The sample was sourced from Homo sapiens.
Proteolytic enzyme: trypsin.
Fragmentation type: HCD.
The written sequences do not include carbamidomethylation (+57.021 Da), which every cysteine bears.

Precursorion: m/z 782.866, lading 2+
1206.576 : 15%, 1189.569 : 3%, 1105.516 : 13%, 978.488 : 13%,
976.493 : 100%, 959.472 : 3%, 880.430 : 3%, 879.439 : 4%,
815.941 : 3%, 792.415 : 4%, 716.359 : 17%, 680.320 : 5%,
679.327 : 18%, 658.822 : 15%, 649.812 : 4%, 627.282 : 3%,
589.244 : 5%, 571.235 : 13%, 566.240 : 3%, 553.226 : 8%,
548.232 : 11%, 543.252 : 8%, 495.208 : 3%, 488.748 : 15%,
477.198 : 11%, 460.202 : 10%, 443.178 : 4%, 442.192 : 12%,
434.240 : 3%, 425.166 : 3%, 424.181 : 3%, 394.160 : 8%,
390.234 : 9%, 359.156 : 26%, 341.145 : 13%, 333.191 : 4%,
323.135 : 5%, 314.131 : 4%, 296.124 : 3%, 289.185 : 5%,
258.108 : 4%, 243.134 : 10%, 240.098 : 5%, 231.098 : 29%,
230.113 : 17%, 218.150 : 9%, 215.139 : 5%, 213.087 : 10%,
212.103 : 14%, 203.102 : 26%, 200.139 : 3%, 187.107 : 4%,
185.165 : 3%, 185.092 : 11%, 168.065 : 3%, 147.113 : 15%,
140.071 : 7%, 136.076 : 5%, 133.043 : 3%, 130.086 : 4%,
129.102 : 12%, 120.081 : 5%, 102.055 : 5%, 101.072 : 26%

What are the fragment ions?
101.072 Q immonium
102.055 E immonium
129.102 y1-H2O
130.086 y1-NH3
147.113 y1
185.092 PS internal
203.102 a2
212.103 QT-H2O internal
213.087 b2-H2O
230.113 QT internal
231.098 b2
240.098 EQ-H2O internal
258.108 EQ internal
333.191 y2
341.145 b3-H2O
359.156 b3
434.240 y3
442.192 b4-H2O
443.178 b4-NH3
460.202 b4
488.748 y8++
571.235 b5-H2O
589.244 b5
658.822 y11-H2O++
679.327 y5
792.415 y6
879.439 y7
959.472 y8-NH3
976.493 y8
1189.569 y10-NH3
1206.576 y10

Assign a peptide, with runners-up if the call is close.
#1 TEQTEPSIMNTWK [90%]

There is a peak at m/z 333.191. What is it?
What appears at m/z 333.191 is y2, namely the last 2 residues (WK), charge 1+.

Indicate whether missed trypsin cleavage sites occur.
No missed cleavages.

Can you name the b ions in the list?
b2, b3, b4 and b5.

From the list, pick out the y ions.
y1, y2, y3, y5, y6, y7, y8 and y10.